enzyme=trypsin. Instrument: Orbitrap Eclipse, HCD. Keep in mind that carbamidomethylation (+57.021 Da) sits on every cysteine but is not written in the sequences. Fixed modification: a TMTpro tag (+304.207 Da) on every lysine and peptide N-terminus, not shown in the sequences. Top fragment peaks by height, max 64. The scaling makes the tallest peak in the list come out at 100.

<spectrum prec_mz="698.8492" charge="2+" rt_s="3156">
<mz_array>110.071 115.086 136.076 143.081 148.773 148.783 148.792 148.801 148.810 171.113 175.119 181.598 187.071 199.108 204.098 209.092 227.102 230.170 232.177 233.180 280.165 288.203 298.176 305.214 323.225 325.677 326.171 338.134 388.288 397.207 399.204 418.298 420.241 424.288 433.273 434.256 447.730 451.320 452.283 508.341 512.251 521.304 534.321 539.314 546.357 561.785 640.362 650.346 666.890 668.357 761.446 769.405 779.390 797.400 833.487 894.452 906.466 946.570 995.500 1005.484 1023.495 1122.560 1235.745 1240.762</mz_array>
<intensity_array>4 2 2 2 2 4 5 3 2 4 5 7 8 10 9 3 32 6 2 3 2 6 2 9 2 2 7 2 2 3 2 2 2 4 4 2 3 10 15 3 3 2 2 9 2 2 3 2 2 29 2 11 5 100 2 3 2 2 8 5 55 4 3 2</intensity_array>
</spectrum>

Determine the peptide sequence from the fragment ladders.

Precursor: m/z 698.8492; charge: 2+; neutral mass: 1395.684 Da.

Beginning at a proton (1.007), read the b ions from the N-terminus:
b1 452.283: +451.276 = F with the terminal +304.21
b2 539.314: +87.031 = S
b3 668.357: +129.043 = E
b4 797.400: +129.043 = E
b5 894.452: +97.052 = P
b6 1023.495: +129.043 = E
b7 1122.560: +99.065 = V
Last b ion to MH+ minus water: 256.12 = perhaps Q + Q

Sequence with mass gaps: FSEEPEV{256.12}.

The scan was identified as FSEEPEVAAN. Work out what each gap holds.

AAN accounts for the 256.12 gap (calc. 256.117).
The whole peptide comes to 1395.684 Da, against 1395.684 measured.

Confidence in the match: 99%
Peak assignments:
m/z 115.09: internal AA-28
m/z 143.08: internal AA
m/z 171.11: internal VA
m/z 187.07: y2-17
m/z 199.11: internal EP-28
m/z 204.10: y2
m/z 209.09: internal EP-18
m/z 227.10: internal EP
m/z 305.21: intact tag
m/z 326.17: internal PEV
m/z 397.21: internal PEVA
m/z 424.29: a1
m/z 452.28: b1
m/z 521.30: b2-18
m/z 539.31: b2
m/z 640.36: a3
m/z 650.35: b3-18
m/z 668.36: b3
m/z 769.41: a4
m/z 779.39: b4-18
m/z 797.40: b4
m/z 894.45: b5
m/z 995.50: a6
m/z 1005.48: b6-18
m/z 1023.50: b6
m/z 1122.56: b7